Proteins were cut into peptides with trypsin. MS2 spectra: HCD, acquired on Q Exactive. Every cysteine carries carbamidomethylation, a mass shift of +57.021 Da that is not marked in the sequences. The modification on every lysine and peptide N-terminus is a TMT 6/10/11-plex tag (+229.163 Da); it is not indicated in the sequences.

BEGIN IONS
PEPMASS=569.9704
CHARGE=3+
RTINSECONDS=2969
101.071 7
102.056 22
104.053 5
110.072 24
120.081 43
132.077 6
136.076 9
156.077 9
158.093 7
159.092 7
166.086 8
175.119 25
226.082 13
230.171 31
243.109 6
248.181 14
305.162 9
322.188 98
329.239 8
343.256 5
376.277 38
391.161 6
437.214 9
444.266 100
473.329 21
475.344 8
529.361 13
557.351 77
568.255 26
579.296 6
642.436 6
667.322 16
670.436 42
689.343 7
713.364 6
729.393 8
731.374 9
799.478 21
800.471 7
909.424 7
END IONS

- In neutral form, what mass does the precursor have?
  By the relation M = (m/z − 1.00728) × 3, M is 1706.889 Da.

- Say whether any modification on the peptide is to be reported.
  No modification to report.

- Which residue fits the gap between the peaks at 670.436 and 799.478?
  The spacing comes out at 129.042. That corresponds to glutamate (E), residue mass 129.043.

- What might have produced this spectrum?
  VDIIENQVMDFR (99%)

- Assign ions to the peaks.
    101.071 imm Q
  102.056 imm E
  104.053 imm M
  120.081 imm F
  158.093 y1-NH3
  175.119 y1
  230.171 tag ion
  243.109 internal NQ
  305.162 y2-NH3
  322.188 y2
  329.239 b1
  437.214 y3
  444.266 b2
  557.351 b3
  568.255 y4
  642.436 a4
  667.322 y5
  670.436 b4
  799.478 b5
  909.424 y7

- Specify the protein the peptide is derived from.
  Glutathione S-transferase Mu 3 (GSTM3, P21266), residues 101 to 112.

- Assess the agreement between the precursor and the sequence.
  Against the calculated m/z of 569.9694, the error is +1.7 ppm.

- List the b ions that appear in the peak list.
  b1, b2, b3, b4 and b5.

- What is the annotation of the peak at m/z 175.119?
  m/z 175.119 is labelled y1, which refers to the last residue (R), charge 1+.